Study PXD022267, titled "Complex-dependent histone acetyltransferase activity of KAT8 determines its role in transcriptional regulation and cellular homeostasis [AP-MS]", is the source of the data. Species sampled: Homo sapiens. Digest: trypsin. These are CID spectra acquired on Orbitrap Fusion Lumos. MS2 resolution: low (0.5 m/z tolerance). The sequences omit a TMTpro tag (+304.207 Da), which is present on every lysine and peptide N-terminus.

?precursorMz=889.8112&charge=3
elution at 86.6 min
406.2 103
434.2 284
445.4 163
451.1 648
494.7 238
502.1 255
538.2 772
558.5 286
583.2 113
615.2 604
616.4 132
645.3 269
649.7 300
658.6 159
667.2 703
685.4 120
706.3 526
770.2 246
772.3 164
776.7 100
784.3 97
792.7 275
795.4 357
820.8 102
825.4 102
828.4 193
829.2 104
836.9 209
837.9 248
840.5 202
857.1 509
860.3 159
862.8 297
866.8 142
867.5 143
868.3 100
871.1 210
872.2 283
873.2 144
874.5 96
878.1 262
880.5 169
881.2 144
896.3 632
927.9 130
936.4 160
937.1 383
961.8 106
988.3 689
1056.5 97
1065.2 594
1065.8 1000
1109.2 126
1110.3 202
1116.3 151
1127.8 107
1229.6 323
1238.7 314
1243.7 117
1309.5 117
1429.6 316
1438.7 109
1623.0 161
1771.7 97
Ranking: {"EPNPM[Oxidation]VQLSIQDVTQESK": "99%"}
Calculated monoisotopic mass: 2666.4082 Da; Precursor error: +1.3 ppm; Backbone bonds with an ion: 13 of 17; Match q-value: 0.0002; Organism: Homo sapiens; Neutral mass: 2666.412 Da
Assignments:
451.1,y1
538.2,y2
667.2,y3
795.4,y4
896.3,y5
1110.3,y7
1238.7,y8
1438.7,y10
776.7,y11++
840.5,y12++
645.3,b3
988.3,b6
1116.3,b7
1229.6,b8
615.2,b8++
658.6,b9++
1429.6,b10
836.9,b12++
1771.7,b13
937.1,b14++
1065.8,b16++
872.2,b5-NH3
649.7,b9-H2O++
706.3,b10-H2O++
927.9,b14-H2O++
1056.5,b16-H2O++
406.2,a1
434.2,b1 or y1-NH3
873.2,b5-NH3 M+1